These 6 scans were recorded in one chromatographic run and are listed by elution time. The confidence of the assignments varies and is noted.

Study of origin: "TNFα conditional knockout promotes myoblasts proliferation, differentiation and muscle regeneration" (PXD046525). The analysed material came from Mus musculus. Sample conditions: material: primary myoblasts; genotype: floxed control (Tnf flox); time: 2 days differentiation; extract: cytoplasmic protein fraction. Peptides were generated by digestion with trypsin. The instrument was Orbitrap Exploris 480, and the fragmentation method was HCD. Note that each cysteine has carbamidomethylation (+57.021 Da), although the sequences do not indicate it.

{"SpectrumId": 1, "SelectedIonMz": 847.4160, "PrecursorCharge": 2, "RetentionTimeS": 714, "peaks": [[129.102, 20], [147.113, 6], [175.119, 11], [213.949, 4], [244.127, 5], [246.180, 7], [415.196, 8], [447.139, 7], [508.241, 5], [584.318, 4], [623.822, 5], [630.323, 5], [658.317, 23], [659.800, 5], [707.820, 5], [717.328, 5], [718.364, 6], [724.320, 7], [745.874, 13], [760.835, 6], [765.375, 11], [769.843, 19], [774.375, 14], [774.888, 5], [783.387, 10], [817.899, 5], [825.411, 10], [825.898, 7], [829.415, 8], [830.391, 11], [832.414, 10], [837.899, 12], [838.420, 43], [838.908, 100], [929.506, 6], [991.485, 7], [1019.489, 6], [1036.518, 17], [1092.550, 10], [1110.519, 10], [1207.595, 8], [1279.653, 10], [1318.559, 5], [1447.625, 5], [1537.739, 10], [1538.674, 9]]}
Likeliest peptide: REESGVPGPNSPPTNR (probable)
Bonds covered: 5 of 15 | Precursor neutral mass: 1692.817 Da
Peaks accounted for: 175.119: y1, 415.196: b3, 584.318: y5, 630.323: a6, 658.317: b6, 838.420: p-H2O^2, 838.908: p-NH3^2, 1019.489: y10-NH3, 1036.518: y10, 1110.519: b11, 1279.653: y13, 1537.739: y15

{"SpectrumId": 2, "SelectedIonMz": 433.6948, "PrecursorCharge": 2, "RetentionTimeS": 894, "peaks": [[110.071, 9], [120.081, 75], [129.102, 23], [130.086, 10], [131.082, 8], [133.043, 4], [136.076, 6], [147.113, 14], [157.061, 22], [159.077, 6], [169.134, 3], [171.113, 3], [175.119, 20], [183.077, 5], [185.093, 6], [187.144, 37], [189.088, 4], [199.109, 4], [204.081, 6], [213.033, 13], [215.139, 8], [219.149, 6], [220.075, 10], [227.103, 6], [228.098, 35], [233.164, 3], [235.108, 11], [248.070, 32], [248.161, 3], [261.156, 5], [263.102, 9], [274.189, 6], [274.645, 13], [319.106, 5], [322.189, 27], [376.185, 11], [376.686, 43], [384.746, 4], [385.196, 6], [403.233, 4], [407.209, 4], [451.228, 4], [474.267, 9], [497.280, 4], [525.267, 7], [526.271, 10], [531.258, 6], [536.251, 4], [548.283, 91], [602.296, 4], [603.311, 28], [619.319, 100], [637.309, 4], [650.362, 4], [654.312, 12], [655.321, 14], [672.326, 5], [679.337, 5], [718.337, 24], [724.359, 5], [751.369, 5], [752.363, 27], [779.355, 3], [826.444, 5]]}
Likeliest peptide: SCAPEFR (secure)
Bonds covered: 6 of 6 | Precursor neutral mass: 865.375 Da
Peaks accounted for: 120.081: Imm-F, 133.043: Imm-C(cam), 175.119: y1, 199.109: internal PE-CO, 220.075: a2, 227.103: internal PE, 248.070: b2, 274.645: y4^2, 319.106: b3, 322.189: y2, 451.228: y3, 531.258: y4-NH3, 548.283: y4, 602.296: y5-NH3, 619.319: y5, 779.355: y6

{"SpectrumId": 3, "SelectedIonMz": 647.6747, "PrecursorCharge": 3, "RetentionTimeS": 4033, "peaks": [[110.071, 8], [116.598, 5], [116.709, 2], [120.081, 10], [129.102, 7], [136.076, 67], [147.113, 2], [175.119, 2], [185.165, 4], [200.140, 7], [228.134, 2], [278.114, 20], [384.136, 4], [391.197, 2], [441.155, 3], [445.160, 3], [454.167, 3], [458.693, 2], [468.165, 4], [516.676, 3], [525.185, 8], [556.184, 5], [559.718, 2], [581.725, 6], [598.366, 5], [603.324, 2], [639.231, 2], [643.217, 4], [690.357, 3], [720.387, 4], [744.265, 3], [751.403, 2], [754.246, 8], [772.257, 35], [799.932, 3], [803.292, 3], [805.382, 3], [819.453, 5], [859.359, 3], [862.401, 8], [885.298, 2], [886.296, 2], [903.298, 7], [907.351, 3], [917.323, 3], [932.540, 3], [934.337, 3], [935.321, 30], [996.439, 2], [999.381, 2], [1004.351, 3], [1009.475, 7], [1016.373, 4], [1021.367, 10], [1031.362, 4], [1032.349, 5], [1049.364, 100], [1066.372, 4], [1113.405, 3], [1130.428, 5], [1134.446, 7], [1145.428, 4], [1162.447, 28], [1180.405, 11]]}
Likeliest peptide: LVPHLCVLFGDSNSQVR (probable)
Bonds covered: 8 of 16 | Precursor neutral mass: 1940.002 Da
Peaks accounted for: 110.071: Imm-H, 120.081: Imm-F, 175.119: y1, 185.165: a2, 603.324: y5, 690.357: y6, 720.387: b6, 805.382: y7, 819.453: b7, 862.401: y8, 932.540: b8, 1009.475: y9

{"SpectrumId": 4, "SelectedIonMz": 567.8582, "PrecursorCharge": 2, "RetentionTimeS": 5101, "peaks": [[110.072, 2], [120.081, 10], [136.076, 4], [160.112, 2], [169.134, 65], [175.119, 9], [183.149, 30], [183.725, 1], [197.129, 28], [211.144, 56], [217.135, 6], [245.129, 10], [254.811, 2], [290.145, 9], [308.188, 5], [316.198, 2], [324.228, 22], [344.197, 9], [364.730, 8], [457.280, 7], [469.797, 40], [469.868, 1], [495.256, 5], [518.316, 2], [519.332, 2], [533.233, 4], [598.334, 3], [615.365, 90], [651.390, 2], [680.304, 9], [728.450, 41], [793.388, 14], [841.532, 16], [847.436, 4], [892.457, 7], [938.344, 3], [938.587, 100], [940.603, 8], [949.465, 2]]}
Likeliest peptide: PVPLLPMVLR (secure)
Bonds covered: 7 of 9 | Precursor neutral mass: 1133.702 Da
Peaks accounted for: 169.134: a2, 175.119: y1, 183.149: internal PL-CO, 197.129: b2, 211.144: internal PL, 308.188: y5^2, 324.228: internal PLL, 364.730: y6^2, 469.797: y8^2, 518.316: y4, 519.332: y9^2, 598.334: y5-NH3, 615.365: y5, 651.390: internal PLLPMV, 728.450: y6, 841.532: y7, 938.587: y8

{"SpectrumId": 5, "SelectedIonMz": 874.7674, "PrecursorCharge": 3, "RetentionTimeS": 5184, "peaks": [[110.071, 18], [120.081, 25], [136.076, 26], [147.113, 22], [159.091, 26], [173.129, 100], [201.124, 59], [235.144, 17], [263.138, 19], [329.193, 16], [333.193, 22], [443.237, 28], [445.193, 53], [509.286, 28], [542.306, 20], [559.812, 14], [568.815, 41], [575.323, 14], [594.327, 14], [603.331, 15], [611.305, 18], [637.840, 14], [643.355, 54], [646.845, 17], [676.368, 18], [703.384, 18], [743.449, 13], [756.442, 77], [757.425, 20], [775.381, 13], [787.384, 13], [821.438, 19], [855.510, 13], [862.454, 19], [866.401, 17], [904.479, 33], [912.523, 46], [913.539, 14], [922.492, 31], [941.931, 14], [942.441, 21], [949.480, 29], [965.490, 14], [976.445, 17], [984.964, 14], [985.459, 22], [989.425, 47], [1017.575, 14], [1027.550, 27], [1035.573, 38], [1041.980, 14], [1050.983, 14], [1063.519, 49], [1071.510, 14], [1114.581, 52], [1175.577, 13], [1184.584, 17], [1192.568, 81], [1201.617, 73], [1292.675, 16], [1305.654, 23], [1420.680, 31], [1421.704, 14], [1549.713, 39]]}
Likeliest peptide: VYLFDNNVILSGANLSDSYFTNR (uncertain)
Precursor neutral mass: 2621.280 Da
Peaks accounted for: 120.081: Imm-F, 136.076: Imm-Y, 235.144: a2, 263.138: b2, 787.384: y6, 866.401: b7, 965.490: b8, 989.425: y8, 1041.980: y19-NH3^2
Probable second peptide in the scan: IPADVDPLTITSSLSSDGVLTVNGPR (3+), giving 329.193: y3, 443.237: y4, 542.306: y5, 611.305: b6, 643.355: y6, 821.438: b8, 912.523: y9, 1027.550: y10, 1035.573: b10, 1114.581: y11, 1201.617: y12

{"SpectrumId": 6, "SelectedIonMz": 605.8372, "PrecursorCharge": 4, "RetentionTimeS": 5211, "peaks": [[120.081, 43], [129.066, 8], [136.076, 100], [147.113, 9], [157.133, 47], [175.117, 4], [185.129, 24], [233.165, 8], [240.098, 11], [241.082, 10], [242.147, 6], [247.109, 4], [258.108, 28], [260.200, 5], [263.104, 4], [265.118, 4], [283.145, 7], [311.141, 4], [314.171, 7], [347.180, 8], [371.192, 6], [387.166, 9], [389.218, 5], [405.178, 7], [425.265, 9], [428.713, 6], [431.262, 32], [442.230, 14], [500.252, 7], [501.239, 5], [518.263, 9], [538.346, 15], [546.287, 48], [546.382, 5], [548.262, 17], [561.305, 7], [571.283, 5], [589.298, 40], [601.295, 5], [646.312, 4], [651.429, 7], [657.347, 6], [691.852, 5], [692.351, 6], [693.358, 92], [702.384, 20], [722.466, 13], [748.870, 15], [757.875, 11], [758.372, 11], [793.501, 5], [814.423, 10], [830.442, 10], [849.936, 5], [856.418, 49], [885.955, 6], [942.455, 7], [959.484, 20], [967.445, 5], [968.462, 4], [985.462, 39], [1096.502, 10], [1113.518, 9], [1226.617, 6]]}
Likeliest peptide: EINHPELHMVLSNLAAILIHR (probable)
Bonds covered: 8 of 20 | Precursor neutral mass: 2419.320 Da
Peaks accounted for: 175.117: y1, 425.265: y3, 538.346: y4, 651.429: y5, 657.347: b11^2, 691.852: b12-H2O^2, 692.351: b12-NH3^2, 722.466: y6, 748.870: b13-H2O^2, 757.875: b13^2, 758.372: b13^2 iso1, 793.501: y7, 814.423: b14^2, 849.936: b15^2
Probable second peptide in the scan: ALEQFLQEYFDGNLK (3+), giving 147.113: y1, 185.129: b2, 314.171: b3, 431.262: y4, 442.230: b4, 546.287: y5, 589.298: b5, 693.358: y6, 702.384: b6, 830.442: b7, 856.418: y7, 959.484: b8, 985.462: y8, 1113.518: y9